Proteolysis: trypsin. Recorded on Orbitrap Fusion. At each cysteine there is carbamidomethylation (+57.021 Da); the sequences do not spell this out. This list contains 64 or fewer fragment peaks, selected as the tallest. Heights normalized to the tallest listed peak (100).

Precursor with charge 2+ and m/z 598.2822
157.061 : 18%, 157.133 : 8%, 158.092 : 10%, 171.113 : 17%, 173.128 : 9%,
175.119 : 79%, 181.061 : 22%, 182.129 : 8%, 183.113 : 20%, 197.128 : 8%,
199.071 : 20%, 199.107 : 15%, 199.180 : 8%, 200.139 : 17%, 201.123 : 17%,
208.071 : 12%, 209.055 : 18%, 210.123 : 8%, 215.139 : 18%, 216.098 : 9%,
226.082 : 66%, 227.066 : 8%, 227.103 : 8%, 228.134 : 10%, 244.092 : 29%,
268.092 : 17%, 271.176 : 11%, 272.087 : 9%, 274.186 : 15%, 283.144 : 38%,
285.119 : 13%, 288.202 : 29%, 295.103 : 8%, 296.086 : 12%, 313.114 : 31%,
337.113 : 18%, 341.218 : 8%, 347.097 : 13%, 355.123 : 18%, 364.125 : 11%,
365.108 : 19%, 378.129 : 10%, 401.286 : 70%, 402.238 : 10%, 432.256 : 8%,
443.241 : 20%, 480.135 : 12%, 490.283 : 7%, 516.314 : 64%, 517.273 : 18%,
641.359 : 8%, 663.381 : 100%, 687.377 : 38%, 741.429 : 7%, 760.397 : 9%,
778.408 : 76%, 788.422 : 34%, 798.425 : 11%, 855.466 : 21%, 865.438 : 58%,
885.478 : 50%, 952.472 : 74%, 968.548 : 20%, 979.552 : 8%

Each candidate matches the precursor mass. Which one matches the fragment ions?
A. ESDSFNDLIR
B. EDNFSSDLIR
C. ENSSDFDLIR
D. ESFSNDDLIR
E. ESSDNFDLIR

Answer: C

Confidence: near certain, 99%
Peak annotations:
y1 +R 175.12
y2 +I 288.20
y3 +L 401.29
y4 +D 516.31
y5 +F 663.38
y6 +D 778.41
y7 +S 865.44
y8 +S 952.47
b2 +EN 244.09
y1-NH3 158.09
y2-NH3 271.18
y6-H2O 760.40
b2-H2O 226.08
b2-NH3 227.07
b3-H2O 313.11
a2 216.10
int DFD 378.13